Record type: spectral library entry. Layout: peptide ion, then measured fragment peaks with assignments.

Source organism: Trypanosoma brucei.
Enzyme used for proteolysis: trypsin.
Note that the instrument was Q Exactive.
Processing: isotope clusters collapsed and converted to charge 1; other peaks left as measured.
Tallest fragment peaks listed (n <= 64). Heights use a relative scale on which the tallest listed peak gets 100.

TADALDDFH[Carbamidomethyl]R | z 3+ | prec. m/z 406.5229
    m_z: 101.071 | ab: 21
    m_z: 102.055 | ab: 7
    m_z: 110.072 | ab: 11 | assignment: Imm-H
    m_z: 112.087 | ab: 4 | assignment: Imm-R-17
    m_z: 116.071 | ab: 5
    m_z: 120.081 | ab: 40 | assignment: Imm-F
    m_z: 127.087 | ab: 10
    m_z: 129.066 | ab: 5
    m_z: 129.103 | ab: 20
    m_z: 130.087 | ab: 9
    m_z: 136.076 | ab: 17
    m_z: 141.066 | ab: 17
    m_z: 145.097 | ab: 100 | assignment: a2
    m_z: 147.113 | ab: 15
    m_z: 155.082 | ab: 5 | assignment: b2-18
    m_z: 157.134 | ab: 21 | assignment: int. AL-28
    m_z: 158.093 | ab: 5 | assignment: y1-17
    m_z: 159.077 | ab: 41 | assignment: int. AD-28
    m_z: 167.093 | ab: 16
    m_z: 173.092 | ab: 27 | assignment: b2
    m_z: 173.128 | ab: 4
    m_z: 175.119 | ab: 40 | assignment: y1
    m_z: 183.113 | ab: 14
    m_z: 185.129 | ab: 8 | assignment: int. AL
    m_z: 186.124 | ab: 8
    m_z: 187.072 | ab: 42 | assignment: int. AD
    m_z: 187.144 | ab: 10
    m_z: 197.129 | ab: 8
    m_z: 201.124 | ab: 13 | assignment: int. LD-28
    m_z: 215.139 | ab: 11
    m_z: 229.118 | ab: 4 | assignment: int. LD
    m_z: 234.123 | ab: 4
    m_z: 243.134 | ab: 4
    m_z: 244.166 | ab: 4
    m_z: 258.109 | ab: 11 | assignment: int. ADA
    m_z: 274.187 | ab: 4
    m_z: 288.119 | ab: 6 | assignment: b3
    m_z: 300.154 | ab: 4 | assignment: int. DAL
    m_z: 338.182 | ab: 9
    m_z: 342.154 | ab: 4 | assignment: int. FH[Carbamidomethyl]
    m_z: 369.199 | ab: 14 | assignment: y2
    m_z: 385.256 | ab: 15
    m_z: 434.216 | ab: 15
    m_z: 453.208 | ab: 4
    m_z: 485.253 | ab: 5
    m_z: 494.283 | ab: 6
    m_z: 498.341 | ab: 7
    m_z: 516.269 | ab: 53 | assignment: y3
    m_z: 533.282 | ab: 10
    m_z: 568.290 | ab: 8
    m_z: 581.284 | ab: 6
    m_z: 582.286 | ab: 18
    m_z: 597.282 | ab: 7
    m_z: 600.280 | ab: 11
    m_z: 627.385 | ab: 13
    m_z: 631.295 | ab: 51 | assignment: y4
    m_z: 634.331 | ab: 6
    m_z: 697.341 | ab: 5
    m_z: 698.332 | ab: 8
    m_z: 729.298 | ab: 5 | assignment: y5-17
    m_z: 746.322 | ab: 95 | assignment: y5
    m_z: 859.406 | ab: 68 | assignment: y6
    m_z: 930.446 | ab: 25 | assignment: y7
    m_z: 1045.472 | ab: 16 | assignment: y8
Reliability: highly likely

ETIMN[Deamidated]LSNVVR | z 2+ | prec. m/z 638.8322
    m_z: 102.056 | ab: 8 | assignment: a1
    m_z: 104.053 | ab: 16 | assignment: Imm-M
    m_z: 110.072 | ab: 8
    m_z: 120.081 | ab: 15
    m_z: 129.103 | ab: 11
    m_z: 130.087 | ab: 7
    m_z: 136.076 | ab: 17
    m_z: 140.071 | ab: 6
    m_z: 143.118 | ab: 6
    m_z: 147.113 | ab: 14
    m_z: 159.092 | ab: 6
    m_z: 169.134 | ab: 6
    m_z: 173.056 | ab: 8
    m_z: 173.129 | ab: 5 | assignment: int. LS-28
    m_z: 175.119 | ab: 23 | assignment: y1
    m_z: 185.092 | ab: 9
    m_z: 187.145 | ab: 8 | assignment: int. TI-28
    m_z: 195.077 | ab: 8
    m_z: 201.124 | ab: 6 | assignment: int. LS
    m_z: 203.103 | ab: 8 | assignment: a2
    m_z: 213.087 | ab: 33 | assignment: b2-18
    m_z: 215.140 | ab: 9 | assignment: int. TI
    m_z: 217.137 | ab: 8
    m_z: 231.098 | ab: 16 | assignment: b2
    m_z: 240.135 | ab: 6
    m_z: 243.134 | ab: 6
    m_z: 258.145 | ab: 11
    m_z: 267.118 | ab: 20
    m_z: 274.188 | ab: 8 | assignment: y2
    m_z: 278.155 | ab: 10
    m_z: 280.167 | ab: 7
    m_z: 286.139 | ab: 16
    m_z: 295.111 | ab: 13
    m_z: 298.177 | ab: 5
    m_z: 308.161 | ab: 18
    m_z: 326.172 | ab: 38 | assignment: b3-18
    m_z: 344.182 | ab: 7 | assignment: b3
    m_z: 349.151 | ab: 6
    m_z: 365.185 | ab: 29
    m_z: 389.145 | ab: 5
    m_z: 400.230 | ab: 6
    m_z: 487.299 | ab: 9 | assignment: y4
    m_z: 512.257 | ab: 22
    m_z: 574.332 | ab: 63 | assignment: y5
    m_z: 583.293 | ab: 29
    m_z: 687.416 | ab: 45 | assignment: y6
    m_z: 717.409 | ab: 5
    m_z: 718.409 | ab: 8
    m_z: 746.357 | ab: 19
    m_z: 784.434 | ab: 5 | assignment: y7-18
    m_z: 785.424 | ab: 8 | assignment: y7-17
    m_z: 801.459 | ab: 15
    m_z: 802.445 | ab: 100 | assignment: y7
    m_z: 843.370 | ab: 5
    m_z: 860.398 | ab: 35
    m_z: 880.470 | ab: 5
    m_z: 881.472 | ab: 16
    m_z: 932.501 | ab: 12
    m_z: 933.486 | ab: 75 | assignment: y8
    m_z: 971.429 | ab: 6
    m_z: 972.423 | ab: 8
    m_z: 980.540 | ab: 8
    m_z: 989.439 | ab: 38
    m_z: 1046.573 | ab: 16 | assignment: y9
Reliability: almost certain

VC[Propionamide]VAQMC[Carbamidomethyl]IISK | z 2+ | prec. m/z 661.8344
    m_z: 101.072 | ab: 18 | assignment: Imm-Q
    m_z: 102.056 | ab: 17
    m_z: 104.017 | ab: 9
    m_z: 110.072 | ab: 23
    m_z: 117.103 | ab: 10
    m_z: 120.081 | ab: 37
    m_z: 129.103 | ab: 45 | assignment: y1-18
    m_z: 130.087 | ab: 11 | assignment: y1-17
    m_z: 136.076 | ab: 38
    m_z: 147.059 | ab: 12
    m_z: 147.113 | ab: 18 | assignment: y1
    m_z: 159.092 | ab: 11
    m_z: 169.097 | ab: 17
    m_z: 171.113 | ab: 9 | assignment: int. VA
    m_z: 173.128 | ab: 14 | assignment: int. IS-28
    m_z: 175.119 | ab: 31
    m_z: 183.077 | ab: 10
    m_z: 183.150 | ab: 9
    m_z: 197.129 | ab: 9
    m_z: 199.181 | ab: 9
    m_z: 200.104 | ab: 9 | assignment: int. AQ
    m_z: 201.106 | ab: 12
    m_z: 201.124 | ab: 10 | assignment: int. IS
    m_z: 211.145 | ab: 9
    m_z: 215.139 | ab: 18
    m_z: 219.150 | ab: 9
    m_z: 229.100 | ab: 12
    m_z: 234.145 | ab: 21 | assignment: y2
    m_z: 246.127 | ab: 92 | assignment: a2
    m_z: 257.096 | ab: 8
    m_z: 268.166 | ab: 52
    m_z: 274.123 | ab: 86 | assignment: b2
    m_z: 322.188 | ab: 31
    m_z: 339.205 | ab: 7
    m_z: 345.159 | ab: 9 | assignment: int. C[Propionamide]VA
    m_z: 347.230 | ab: 16 | assignment: y3
    m_z: 373.190 | ab: 15 | assignment: b3
    m_z: 405.160 | ab: 10 | assignment: int. MC[Carbamidomethyl]I
    m_z: 460.314 | ab: 9 | assignment: y4
    m_z: 531.327 | ab: 18
    m_z: 560.278 | ab: 11
    m_z: 604.255 | ab: 15
    m_z: 612.313 | ab: 8
    m_z: 620.346 | ab: 17 | assignment: y5
    m_z: 639.308 | ab: 18
    m_z: 644.420 | ab: 8
    m_z: 645.411 | ab: 8
    m_z: 703.329 | ab: 8 | assignment: b6
    m_z: 718.354 | ab: 14
    m_z: 722.338 | ab: 8
    m_z: 729.400 | ab: 8
    m_z: 741.382 | ab: 16
    m_z: 751.385 | ab: 35 | assignment: y6
    m_z: 823.402 | ab: 10
    m_z: 862.418 | ab: 17 | assignment: y7-17
    m_z: 869.442 | ab: 11
    m_z: 874.506 | ab: 10
    m_z: 876.477 | ab: 9
    m_z: 879.446 | ab: 21 | assignment: y7
    m_z: 950.479 | ab: 100 | assignment: y8
    m_z: 1049.551 | ab: 73 | assignment: y9
    m_z: 1079.582 | ab: 57
    m_z: 1223.588 | ab: 8 | assignment: y10
    m_z: 1601.807 | ab: 18
Reliability: highly likely

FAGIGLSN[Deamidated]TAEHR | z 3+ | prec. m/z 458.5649
    m_z: 102.055 | ab: 2 | assignment: Imm-E
    m_z: 110.072 | ab: 6 | assignment: Imm-H
    m_z: 116.071 | ab: 2
    m_z: 120.081 | ab: 48 | assignment: Imm-F
    m_z: 129.103 | ab: 10
    m_z: 130.087 | ab: 4
    m_z: 136.076 | ab: 9
    m_z: 143.082 | ab: 2
    m_z: 143.118 | ab: 23
    m_z: 147.113 | ab: 5
    m_z: 157.134 | ab: 10
    m_z: 159.092 | ab: 4
    m_z: 167.056 | ab: 2
    m_z: 170.060 | ab: 2
    m_z: 171.113 | ab: 8
    m_z: 175.119 | ab: 14 | assignment: y1
    m_z: 185.129 | ab: 3
    m_z: 185.165 | ab: 6
    m_z: 187.108 | ab: 38
    m_z: 191.118 | ab: 13 | assignment: a2
    m_z: 197.129 | ab: 3
    m_z: 201.124 | ab: 2
    m_z: 213.159 | ab: 2
    m_z: 215.103 | ab: 32
    m_z: 219.113 | ab: 7 | assignment: b2
    m_z: 225.043 | ab: 2
    m_z: 228.134 | ab: 5 | assignment: int. GIG
    m_z: 239.096 | ab: 2
    m_z: 242.150 | ab: 5 | assignment: int. AGI
    m_z: 244.166 | ab: 3
    m_z: 271.176 | ab: 2
    m_z: 276.135 | ab: 6 | assignment: b3
    m_z: 288.203 | ab: 43
    m_z: 299.062 | ab: 2
    m_z: 300.120 | ab: 3
    m_z: 312.179 | ab: 7 | assignment: y2
    m_z: 413.206 | ab: 2
    m_z: 441.222 | ab: 2 | assignment: y3
    m_z: 446.276 | ab: 3
    m_z: 490.264 | ab: 5
    m_z: 493.236 | ab: 3 | assignment: y9^2
    m_z: 512.258 | ab: 7 | assignment: y4
    m_z: 531.807 | ab: 4
    m_z: 533.306 | ab: 2
    m_z: 570.290 | ab: 2
    m_z: 576.281 | ab: 3
    m_z: 587.315 | ab: 100
    m_z: 598.335 | ab: 2
    m_z: 613.306 | ab: 10 | assignment: y5
    m_z: 645.851 | ab: 2
    m_z: 660.351 | ab: 2
    m_z: 700.400 | ab: 18
    m_z: 704.378 | ab: 3
    m_z: 728.332 | ab: 8 | assignment: y6
    m_z: 729.447 | ab: 3
    m_z: 730.337 | ab: 2
    m_z: 744.439 | ab: 5
    m_z: 797.355 | ab: 3 | assignment: y7-18
    m_z: 815.365 | ab: 24 | assignment: y7
    m_z: 817.386 | ab: 2
    m_z: 843.440 | ab: 4
    m_z: 985.470 | ab: 6 | assignment: y9
    m_z: 1084.578 | ab: 3
    m_z: 1262.703 | ab: 6
Reliability: almost certain

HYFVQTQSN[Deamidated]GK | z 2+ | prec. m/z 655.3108
    m_z: 101.071 | ab: 12 | assignment: Imm-Q
    m_z: 102.055 | ab: 8
    m_z: 110.072 | ab: 100 | assignment: Imm-H
    m_z: 120.081 | ab: 11 | assignment: Imm-F
    m_z: 129.103 | ab: 67 | assignment: y1-18
    m_z: 130.086 | ab: 10 | assignment: y1-17
    m_z: 136.076 | ab: 21 | assignment: Imm-Y
    m_z: 138.067 | ab: 7
    m_z: 141.066 | ab: 20
    m_z: 147.113 | ab: 20 | assignment: y1
    m_z: 170.092 | ab: 11
    m_z: 175.119 | ab: 26
    m_z: 186.124 | ab: 13 | assignment: y2-18
    m_z: 204.134 | ab: 49 | assignment: y2
    m_z: 212.102 | ab: 3
    m_z: 218.096 | ab: 4
    m_z: 228.113 | ab: 5
    m_z: 246.090 | ab: 13
    m_z: 273.135 | ab: 62 | assignment: a2
    m_z: 283.143 | ab: 8 | assignment: int. YF-28
    m_z: 301.129 | ab: 75 | assignment: b2
    m_z: 311.138 | ab: 3 | assignment: int. YF
    m_z: 315.112 | ab: 4
    m_z: 319.160 | ab: 14 | assignment: y3
    m_z: 341.193 | ab: 8
    m_z: 388.186 | ab: 4 | assignment: y4-18
    m_z: 406.194 | ab: 13 | assignment: y4
    m_z: 414.180 | ab: 5
    m_z: 430.188 | ab: 32 | assignment: b3-18
    m_z: 448.197 | ab: 7 | assignment: b3
    m_z: 505.027 | ab: 10
    m_z: 517.225 | ab: 4 | assignment: y5-17
    m_z: 519.855 | ab: 4
    m_z: 525.160 | ab: 4
    m_z: 534.256 | ab: 7 | assignment: y5
    m_z: 534.347 | ab: 5
    m_z: 547.262 | ab: 12 | assignment: b4
    m_z: 559.421 | ab: 6
    m_z: 560.274 | ab: 7
    m_z: 564.352 | ab: 5
    m_z: 576.932 | ab: 6
    m_z: 577.019 | ab: 6
    m_z: 577.119 | ab: 5
    m_z: 583.289 | ab: 9
    m_z: 603.259 | ab: 6
    m_z: 609.006 | ab: 10
    m_z: 638.943 | ab: 14
    m_z: 646.808 | ab: 6 | assignment: p-17^2
    m_z: 675.328 | ab: 9 | assignment: b5
    m_z: 692.343 | ab: 5
    m_z: 693.281 | ab: 6
    m_z: 742.380 | ab: 7
    m_z: 745.362 | ab: 6 | assignment: y7-18
    m_z: 763.363 | ab: 11 | assignment: y7
    m_z: 806.380 | ab: 7
    m_z: 862.416 | ab: 10 | assignment: y8
    m_z: 991.487 | ab: 14 | assignment: y9-18
    m_z: 992.470 | ab: 5 | assignment: y9-17
    m_z: 1009.497 | ab: 45 | assignment: y9
    m_z: 1062.563 | ab: 3
    m_z: 1063.543 | ab: 3
    m_z: 1122.564 | ab: 5
    m_z: 1172.564 | ab: 14 | assignment: y10
    m_z: 1173.544 | ab: 6
Reliability: almost certain